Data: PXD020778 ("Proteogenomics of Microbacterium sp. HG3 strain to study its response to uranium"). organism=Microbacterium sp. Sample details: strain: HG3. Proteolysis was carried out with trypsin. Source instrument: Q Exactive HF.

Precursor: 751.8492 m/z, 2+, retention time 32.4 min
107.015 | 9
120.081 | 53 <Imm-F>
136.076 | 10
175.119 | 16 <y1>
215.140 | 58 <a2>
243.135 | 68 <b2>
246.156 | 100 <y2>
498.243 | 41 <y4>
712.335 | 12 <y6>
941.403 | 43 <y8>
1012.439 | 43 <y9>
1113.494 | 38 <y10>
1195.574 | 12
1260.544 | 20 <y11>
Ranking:
1. LEFTANDVDHDAR: 99%
Calculated mass: 1501.6797 Da | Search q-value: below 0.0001 | Residues the ladder does not order: L1-E2, N6-D7, V8-D9, H10-D11